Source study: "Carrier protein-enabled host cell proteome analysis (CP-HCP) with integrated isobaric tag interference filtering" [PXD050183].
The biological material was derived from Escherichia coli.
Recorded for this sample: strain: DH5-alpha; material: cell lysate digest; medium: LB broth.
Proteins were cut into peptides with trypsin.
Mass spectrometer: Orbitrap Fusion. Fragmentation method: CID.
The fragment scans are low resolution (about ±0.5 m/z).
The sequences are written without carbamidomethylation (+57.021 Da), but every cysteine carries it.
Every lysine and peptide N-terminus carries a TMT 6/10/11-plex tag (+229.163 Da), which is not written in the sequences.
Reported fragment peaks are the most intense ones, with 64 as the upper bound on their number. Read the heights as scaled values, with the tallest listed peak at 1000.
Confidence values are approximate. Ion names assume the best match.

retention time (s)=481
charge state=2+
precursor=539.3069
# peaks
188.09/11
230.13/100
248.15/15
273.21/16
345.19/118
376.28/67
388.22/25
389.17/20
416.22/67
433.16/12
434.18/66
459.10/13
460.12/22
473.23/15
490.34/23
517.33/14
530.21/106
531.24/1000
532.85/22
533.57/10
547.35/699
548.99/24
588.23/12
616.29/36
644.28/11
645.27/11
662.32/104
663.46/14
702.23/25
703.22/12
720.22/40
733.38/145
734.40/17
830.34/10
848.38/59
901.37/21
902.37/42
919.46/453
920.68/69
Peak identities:
m/z 531.24: b_3
m/z 547.35: y_4
m/z 733.38: y_6
m/z 345.19: b_1
m/z 416.22: y_2-NH3
m/z 376.28: y_1
m/z 702.23: b_6
m/z 490.34: y_3
m/z 734.40: y_6 13C
m/z 588.23: b_4
m/z 703.22: b_6 13C
m/z 645.27: b_5
Possible identities: {"DEGGGGK": "90%"}
Mods: only the fixed ones | Molecular formula: C39[13C]8H78N10[15N]2O16 | Monoisotopic mass: 1076.5868 Da | Precursor mass error: +11.6 ppm | Explained intensity: 62% | Bond coverage: 5 of 6 | Measured neutral mass: 1076.599 Da